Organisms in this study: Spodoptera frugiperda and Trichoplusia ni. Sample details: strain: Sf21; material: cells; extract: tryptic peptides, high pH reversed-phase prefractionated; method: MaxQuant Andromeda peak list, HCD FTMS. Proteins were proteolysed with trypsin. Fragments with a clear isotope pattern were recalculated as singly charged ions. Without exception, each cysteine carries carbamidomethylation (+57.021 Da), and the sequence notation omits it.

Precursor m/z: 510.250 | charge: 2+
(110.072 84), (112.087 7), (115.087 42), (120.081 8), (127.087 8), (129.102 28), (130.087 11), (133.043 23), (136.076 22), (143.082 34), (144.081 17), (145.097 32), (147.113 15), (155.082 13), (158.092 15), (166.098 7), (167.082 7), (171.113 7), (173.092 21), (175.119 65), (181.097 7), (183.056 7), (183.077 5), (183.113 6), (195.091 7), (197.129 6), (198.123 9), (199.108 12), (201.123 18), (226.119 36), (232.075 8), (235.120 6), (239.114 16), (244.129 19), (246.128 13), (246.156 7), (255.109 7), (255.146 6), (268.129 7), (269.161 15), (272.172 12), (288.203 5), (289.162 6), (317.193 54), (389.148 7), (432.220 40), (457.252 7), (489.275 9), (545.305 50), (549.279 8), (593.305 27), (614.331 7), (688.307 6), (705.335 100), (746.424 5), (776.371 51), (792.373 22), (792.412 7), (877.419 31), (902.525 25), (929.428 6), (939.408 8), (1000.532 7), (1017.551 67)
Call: AATACLDAAR, probability 99%
Mods: only the fixed ones; Formula: C40H70N14O15S; Intensity explained: 53%; Backbone bonds with an ion: 8 of 9; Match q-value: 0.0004; Stretches of unproven order: none
Fragment assignments: {"175.119": "y1", "246.156": "y2", "317.193": "y3", "432.220": "y4", "545.305": "y5", "705.335": "y6", "776.371": "y7", "877.419": "y8", "143.082": "b2", "244.129": "b3", "158.092": "y1-NH3", "688.307": "y6-NH3", "226.119": "b3-H2O", "115.087": "a2", "145.097": "int(AT-CO)", "155.082": "int(AT-H2O)", "173.092": "int(AT)", "232.075": "int(AC)", "389.148": "int(CLD)", "112.087": "immonium R-NH3", "133.043": "immonium C(cam)"}